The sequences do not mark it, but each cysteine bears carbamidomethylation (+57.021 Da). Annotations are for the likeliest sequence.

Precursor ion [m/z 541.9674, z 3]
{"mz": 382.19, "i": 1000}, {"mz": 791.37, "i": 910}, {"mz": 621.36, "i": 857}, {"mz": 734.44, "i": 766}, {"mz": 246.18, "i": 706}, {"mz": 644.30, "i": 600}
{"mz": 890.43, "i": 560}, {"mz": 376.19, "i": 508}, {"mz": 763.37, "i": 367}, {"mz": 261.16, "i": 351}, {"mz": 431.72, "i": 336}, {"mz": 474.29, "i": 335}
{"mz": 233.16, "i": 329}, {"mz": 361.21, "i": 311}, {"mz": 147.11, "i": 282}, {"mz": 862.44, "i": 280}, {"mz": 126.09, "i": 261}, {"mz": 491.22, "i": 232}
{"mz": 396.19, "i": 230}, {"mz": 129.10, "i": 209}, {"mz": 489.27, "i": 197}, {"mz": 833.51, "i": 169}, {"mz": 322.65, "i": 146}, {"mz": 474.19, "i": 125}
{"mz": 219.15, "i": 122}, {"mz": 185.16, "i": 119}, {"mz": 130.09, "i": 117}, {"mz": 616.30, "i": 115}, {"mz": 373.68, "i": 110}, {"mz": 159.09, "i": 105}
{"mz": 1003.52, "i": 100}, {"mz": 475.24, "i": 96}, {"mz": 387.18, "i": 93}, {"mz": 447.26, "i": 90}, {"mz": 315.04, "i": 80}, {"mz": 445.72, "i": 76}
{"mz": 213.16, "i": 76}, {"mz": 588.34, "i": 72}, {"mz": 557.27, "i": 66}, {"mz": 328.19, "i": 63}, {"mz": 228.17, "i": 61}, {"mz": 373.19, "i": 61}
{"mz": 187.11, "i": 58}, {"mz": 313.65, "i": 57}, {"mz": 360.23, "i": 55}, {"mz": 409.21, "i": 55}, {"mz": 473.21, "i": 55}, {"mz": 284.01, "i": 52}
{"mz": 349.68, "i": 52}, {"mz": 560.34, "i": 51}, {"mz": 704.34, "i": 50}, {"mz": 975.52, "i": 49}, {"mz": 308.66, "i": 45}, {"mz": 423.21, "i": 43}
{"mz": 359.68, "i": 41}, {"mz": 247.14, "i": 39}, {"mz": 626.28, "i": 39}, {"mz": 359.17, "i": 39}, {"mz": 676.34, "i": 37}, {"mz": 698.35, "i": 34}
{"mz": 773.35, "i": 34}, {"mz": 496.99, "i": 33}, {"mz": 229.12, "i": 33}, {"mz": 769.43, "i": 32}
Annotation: 126.09: imm K(ac)-NH3; 129.10: y1-H2O; 130.09: y1-NH3; 147.11: y1; 185.16: int. VI-CO; 213.16: int. VI; 219.15: int. FV-CO; 228.17: y2-H2O; 229.12: int. LD; 233.16: int. IF-CO; 246.18: y2; 247.14: int. FV; 261.16: int. IF; 313.65: b5-H2O++; 322.65: b5++; 328.19: int. LDV; 359.17: b3; 360.23: int. FVI; 361.21: y3; 376.19: int. FLD; 387.18: b6-H2O++; 396.19: b6++; 445.72: b7++; 474.19: b4; 474.29: y4; 489.27: int. IFLD; 557.27: int. DRDK[Acetyl]; 616.30: a5; 621.36: y5; 644.30: b5; 734.44: y6; 763.37: a6; 773.35: b6-H2O; 791.37: b6; 833.51: y7; 862.44: a7; 890.43: b7; 975.52: a8; 1003.52: b8
Peptide: SDRDK[Acetyl]FVIFLDVK
Certainty: 90%
Modifications: acetylation on K5
Formula: C75H118N18O22
Calculated mass: 1622.8668 Da
Matched intensity: 77%
Protein's organism: Homo sapiens
Order taken from the database: S1-R3

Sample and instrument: Species of origin: Homo sapiens. The sample: material: lens fiber cells; extract: urea-insoluble fraction; lens region: outer nucleus. Digestion of the proteins employed trypsin. Instrument: Q Exactive, HCD.